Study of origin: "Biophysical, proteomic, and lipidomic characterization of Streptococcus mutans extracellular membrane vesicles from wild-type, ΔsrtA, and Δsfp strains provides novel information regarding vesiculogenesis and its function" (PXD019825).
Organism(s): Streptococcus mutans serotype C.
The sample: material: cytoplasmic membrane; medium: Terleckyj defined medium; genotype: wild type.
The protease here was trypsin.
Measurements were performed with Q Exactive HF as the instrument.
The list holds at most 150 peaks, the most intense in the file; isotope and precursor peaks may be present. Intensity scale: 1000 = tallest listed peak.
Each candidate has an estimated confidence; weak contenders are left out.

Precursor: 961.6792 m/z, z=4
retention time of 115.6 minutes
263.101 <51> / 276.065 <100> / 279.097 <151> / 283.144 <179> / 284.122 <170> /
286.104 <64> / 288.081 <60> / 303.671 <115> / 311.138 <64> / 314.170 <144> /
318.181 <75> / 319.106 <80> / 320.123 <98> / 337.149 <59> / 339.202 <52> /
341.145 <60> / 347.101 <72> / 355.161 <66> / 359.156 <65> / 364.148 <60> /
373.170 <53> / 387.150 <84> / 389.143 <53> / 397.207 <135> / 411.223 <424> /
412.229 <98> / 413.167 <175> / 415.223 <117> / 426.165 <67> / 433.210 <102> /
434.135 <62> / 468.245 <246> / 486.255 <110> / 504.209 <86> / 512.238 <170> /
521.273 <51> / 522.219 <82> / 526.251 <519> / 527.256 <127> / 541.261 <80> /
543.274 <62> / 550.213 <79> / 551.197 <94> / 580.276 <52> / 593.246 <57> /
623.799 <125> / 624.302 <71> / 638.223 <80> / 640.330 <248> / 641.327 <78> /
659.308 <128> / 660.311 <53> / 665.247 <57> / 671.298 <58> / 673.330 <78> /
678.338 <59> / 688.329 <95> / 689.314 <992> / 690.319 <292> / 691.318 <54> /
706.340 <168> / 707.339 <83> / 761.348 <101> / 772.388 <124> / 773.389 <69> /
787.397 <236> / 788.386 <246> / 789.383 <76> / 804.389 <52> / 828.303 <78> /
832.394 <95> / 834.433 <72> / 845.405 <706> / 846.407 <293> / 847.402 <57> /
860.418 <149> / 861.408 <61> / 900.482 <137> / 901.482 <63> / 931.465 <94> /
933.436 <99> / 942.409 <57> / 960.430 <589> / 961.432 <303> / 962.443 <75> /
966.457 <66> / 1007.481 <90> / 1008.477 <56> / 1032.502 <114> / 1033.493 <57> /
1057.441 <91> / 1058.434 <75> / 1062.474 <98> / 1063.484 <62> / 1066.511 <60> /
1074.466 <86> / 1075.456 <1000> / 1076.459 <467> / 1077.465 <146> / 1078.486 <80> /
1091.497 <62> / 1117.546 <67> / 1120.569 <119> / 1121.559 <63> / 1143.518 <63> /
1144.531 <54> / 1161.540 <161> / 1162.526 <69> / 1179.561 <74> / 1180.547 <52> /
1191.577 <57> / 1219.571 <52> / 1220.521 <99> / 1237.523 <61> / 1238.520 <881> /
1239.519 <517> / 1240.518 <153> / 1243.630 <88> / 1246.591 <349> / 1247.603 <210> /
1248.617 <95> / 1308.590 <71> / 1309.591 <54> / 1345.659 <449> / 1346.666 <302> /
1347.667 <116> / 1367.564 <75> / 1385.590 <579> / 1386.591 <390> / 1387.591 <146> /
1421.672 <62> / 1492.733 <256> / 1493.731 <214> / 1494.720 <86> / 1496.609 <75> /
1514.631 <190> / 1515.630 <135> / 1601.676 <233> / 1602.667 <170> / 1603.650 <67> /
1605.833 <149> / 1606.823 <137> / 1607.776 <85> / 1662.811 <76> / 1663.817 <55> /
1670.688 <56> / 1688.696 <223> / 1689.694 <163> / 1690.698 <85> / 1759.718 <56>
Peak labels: [(411.223, "y3"), (526.251, "y4"), (689.314, "y5"), (788.386, "y6"), (845.405, "y7"), (1075.456, "y9"), (1238.520, "y10"), (1385.590, "y11"), (1514.631, "y12"), (1601.676, "y13"), (1688.696, "y14"), (1759.718, "y15"), (1220.521, "y32+++"), (314.170, "b3"), (415.223, "b4"), (486.255, "b5"), (543.274, "b6"), (706.340, "b7"), (834.433, "b8"), (1117.546, "b11"), (1246.591, "b12"), (623.799, "b12++"), (1345.659, "b13"), (673.330, "b13++"), (1492.733, "b14"), (1605.833, "b15"), (1662.811, "b16"), (1078.486, "b20++"), (671.298, "y5-H2O"), (942.409, "y8-H2O"), (1057.441, "y9-H2O"), (1367.564, "y11-H2O"), (1496.609, "y12-H2O"), (1670.688, "y14-H2O"), (397.207, "b4-H2O"), (468.245, "b5-H2O"), (688.329, "b7-H2O"), (263.101, "internal FD"), (276.065, "internal DC(cam)"), (279.097, "internal YD"), (283.144, "internal FY-CO"), (284.122, "internal PGE"), (288.081, "internal DN(deam)G"), (311.138, "internal FY"), (318.181, "internal FLG"), (319.106, "internal C(cam)AS"), (320.123, "internal GFD"), (347.101, "internal DC(cam)A"), (359.156, "internal ETAG"), (364.148, "internal SEF"), (387.150, "internal DN(deam)GV"), (413.167, "internal PGEE"), (426.165, "internal FYD"), (433.210, "internal LGFD"), (434.135, "internal DC(cam)AS"), (512.238, "internal PGEEV"), (412.229, "y3 isotope"), (527.256, "y4 isotope"), (624.302, "b12++ isotope"), (690.319, "y5 isotope"), (691.318, "y5 2nd isotope"), (707.339, "b7 isotope"), (789.383, "y6 isotope"), (846.407, "y7 isotope"), (1076.459, "y9 isotope"), (1077.465, "y9 2nd isotope"), (1239.519, "y10 isotope"), (1240.518, "y10 2nd isotope"), (1247.603, "b12 isotope"), (1248.617, "b12 2nd isotope"), (1346.666, "b13 isotope"), (1347.667, "b13 2nd isotope"), (1386.591, "y11 isotope"), (1387.591, "y11 2nd isotope"), (1493.731, "b14 isotope"), (1515.630, "y12 isotope"), (1602.667, "y13 isotope"), (1606.823, "b15 isotope"), (1663.817, "b16 isotope"), (1689.694, "y14 isotope"), (1690.698, "y14 2nd isotope")]
Best hit: AIETAGYKPGEEVFLGFDC(cam)ASSEFYDN(deam)GVYDYTK - 0.98
Monoisotopic mass: 3842.6822 Da; Intensity explained: 71%; Observed mass: 3842.688 Da; Order taken from the database: A1-I2, P9-E11, F17-C19, D26-N27, Y32-K34